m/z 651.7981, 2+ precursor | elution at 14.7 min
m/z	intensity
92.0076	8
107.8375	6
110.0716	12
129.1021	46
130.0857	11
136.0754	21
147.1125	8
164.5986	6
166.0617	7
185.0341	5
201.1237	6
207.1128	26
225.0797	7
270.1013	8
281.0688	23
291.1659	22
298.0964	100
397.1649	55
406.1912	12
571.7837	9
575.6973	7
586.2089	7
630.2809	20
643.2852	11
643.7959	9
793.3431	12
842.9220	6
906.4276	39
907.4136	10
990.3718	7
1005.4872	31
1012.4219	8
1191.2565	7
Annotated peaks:
- 147.1125: y1 +K
- 291.1659: y3 +GS
- 406.1912: y4 +D
- 630.2809: y6 +SH
- 793.3431: y7 +Y
- 906.4276: y8 +L
- 1005.4872: y9 +V
- 571.7837: y10^2 +H
- 298.0964: b2 +C[Carbamidomethyl]H
- 397.1649: b3 +V
- 1012.4219: b8
- 129.1021: y1-H2O
- 130.0857: y1-NH3
- 270.1013: a2
- 643.2852: prec-NH3^2
- 110.0716: imm H
- 136.0754: imm Y
Suggested sequence: C[Carbamidomethyl]HVLYSHDGSK
Match confidence: very high, 99%
Molecular formula: C55H83N17O18S; Calculated monoisotopic mass: 1301.5823 Da; Error: -0.5 ppm; Backbone bonds with an ion: 8 of 10; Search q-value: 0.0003; Neutral mass: 1301.582 Da

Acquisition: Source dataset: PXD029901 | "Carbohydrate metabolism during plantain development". Sample species: Musa AAB Group. Cleaved with trypsin. The instrument used was Q Exactive.